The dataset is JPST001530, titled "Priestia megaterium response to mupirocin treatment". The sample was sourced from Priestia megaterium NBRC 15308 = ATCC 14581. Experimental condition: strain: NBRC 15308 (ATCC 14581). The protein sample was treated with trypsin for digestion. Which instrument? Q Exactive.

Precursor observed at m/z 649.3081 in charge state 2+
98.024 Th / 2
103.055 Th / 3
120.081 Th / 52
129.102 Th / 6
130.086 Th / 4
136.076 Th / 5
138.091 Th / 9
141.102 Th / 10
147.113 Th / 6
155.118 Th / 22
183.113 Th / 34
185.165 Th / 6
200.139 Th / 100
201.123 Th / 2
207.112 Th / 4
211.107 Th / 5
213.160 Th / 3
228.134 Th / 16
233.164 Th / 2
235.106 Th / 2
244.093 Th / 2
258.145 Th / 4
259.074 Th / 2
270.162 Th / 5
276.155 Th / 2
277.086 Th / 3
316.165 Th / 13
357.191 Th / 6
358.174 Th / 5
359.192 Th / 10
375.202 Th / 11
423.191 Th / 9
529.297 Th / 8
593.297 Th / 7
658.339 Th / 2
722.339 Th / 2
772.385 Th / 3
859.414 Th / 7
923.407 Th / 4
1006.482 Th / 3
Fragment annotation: imm(F) (120.081), y1-H2O (129.102), y1-NH3 (130.086), y1 (147.113), a2 (200.139), internal FS-CO (207.112), b2-NH3 (211.107), b2 (228.134), internal FS (235.106), internal NE (244.093), y2-H2O (258.145), internal M(ox)E-H2O (259.074), y2 (276.155), internal M(ox)E (277.086), b3-H2O (357.191), b3-NH3 (358.174), y3-CH4SO (359.192), b3 (375.202), y3 (423.191), y5-CH4SO (529.297), y5 (593.297), y6-CH4SO (658.339), y6 (722.339), y7-CH4SO (772.385), y8-CH4SO (859.414), y8 (923.407), y9-CH4SO (1006.482)
Plausible peptides:
1. NLFSNEGIM(ox)EK, probability 99%
Calculated monoisotopic mass: 1296.6020 Da | Mass error: -0.3 ppm | Share of listed intensity explained: 71% | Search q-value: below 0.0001 | Order not fixed by the main ion series: N1-L2, S4-N5, G7-I8